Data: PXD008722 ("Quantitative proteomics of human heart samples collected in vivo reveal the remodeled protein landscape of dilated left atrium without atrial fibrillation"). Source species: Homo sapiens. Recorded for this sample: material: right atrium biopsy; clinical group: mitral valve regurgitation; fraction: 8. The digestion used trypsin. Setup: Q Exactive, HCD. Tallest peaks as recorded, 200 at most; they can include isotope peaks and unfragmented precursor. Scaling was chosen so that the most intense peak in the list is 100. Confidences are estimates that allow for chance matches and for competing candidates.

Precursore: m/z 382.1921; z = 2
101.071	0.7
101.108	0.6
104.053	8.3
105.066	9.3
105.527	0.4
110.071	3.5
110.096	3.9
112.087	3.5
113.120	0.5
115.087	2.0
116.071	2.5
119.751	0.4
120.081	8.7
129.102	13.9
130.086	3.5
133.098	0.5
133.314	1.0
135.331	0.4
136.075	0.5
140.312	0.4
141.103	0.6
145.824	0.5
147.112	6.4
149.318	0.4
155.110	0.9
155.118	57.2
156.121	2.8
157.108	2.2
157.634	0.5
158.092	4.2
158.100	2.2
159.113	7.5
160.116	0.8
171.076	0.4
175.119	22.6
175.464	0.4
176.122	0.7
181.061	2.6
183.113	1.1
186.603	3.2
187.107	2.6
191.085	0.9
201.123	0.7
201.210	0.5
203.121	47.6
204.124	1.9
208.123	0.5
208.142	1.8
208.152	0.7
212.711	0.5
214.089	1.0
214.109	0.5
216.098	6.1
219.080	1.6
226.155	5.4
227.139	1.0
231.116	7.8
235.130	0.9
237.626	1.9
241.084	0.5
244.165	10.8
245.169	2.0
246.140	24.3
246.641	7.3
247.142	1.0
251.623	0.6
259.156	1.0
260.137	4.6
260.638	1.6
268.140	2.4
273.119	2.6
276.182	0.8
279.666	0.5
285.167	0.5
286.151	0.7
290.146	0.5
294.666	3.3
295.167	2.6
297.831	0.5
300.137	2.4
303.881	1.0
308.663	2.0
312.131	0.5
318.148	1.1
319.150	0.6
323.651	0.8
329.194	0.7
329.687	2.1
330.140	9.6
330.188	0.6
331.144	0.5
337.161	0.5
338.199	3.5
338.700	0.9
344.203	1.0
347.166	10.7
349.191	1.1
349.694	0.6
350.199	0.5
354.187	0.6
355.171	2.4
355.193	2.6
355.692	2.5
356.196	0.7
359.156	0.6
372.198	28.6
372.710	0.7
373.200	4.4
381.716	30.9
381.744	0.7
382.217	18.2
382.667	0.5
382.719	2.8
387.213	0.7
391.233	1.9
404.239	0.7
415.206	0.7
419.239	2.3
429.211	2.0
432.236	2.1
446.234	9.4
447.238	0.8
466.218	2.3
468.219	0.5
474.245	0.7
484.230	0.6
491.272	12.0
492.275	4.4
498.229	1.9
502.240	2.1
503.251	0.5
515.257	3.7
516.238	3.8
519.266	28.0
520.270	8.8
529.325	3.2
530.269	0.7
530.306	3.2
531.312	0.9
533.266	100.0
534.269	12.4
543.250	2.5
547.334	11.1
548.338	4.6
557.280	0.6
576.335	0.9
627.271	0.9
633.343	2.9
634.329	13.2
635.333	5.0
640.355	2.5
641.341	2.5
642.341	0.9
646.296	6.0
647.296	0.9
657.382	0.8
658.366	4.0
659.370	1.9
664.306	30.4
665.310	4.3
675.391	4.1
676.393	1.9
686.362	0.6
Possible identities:
1. VMSVGDR (firm)
Molecular formula: C30H54N10O11S; Calculated mass: 762.3694 Da; Precursor error: +0.3 ppm; Bonds covered: 6 of 6; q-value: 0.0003; Protein: Ras-related protein Rab-24 (RAB24, Q969Q5); Neutral mass: 762.370 Da
Identified fragments:
104.053,imm(M)
112.087,imm(R-NH3)
157.108,y1-H2O
158.092,y1-NH3
159.113,internal SV-CO
160.116,internal SV-CO M+1
175.119,y1
176.122,y1 M+1
187.107,internal SV
191.085,internal MS-CO
203.121,a2
204.124,a2 M+1
219.080,internal MS
231.116,b2
273.119,y2-NH3
290.146,y2
300.137,b3-H2O
318.148,b3
323.651,y6-H2O 2+
330.140,y3-NH3
331.144,y3-NH3 M+1
347.166,y3
359.156,internal SVGD
429.211,y4-NH3
446.234,y4
447.238,y4 M+1
515.257,y5-H2O
516.238,y5-NH3
533.266,y5
534.269,y5 M+1
646.296,y6-H2O
647.296,y6-H2O M+1
664.306,y6
665.310,y6 M+1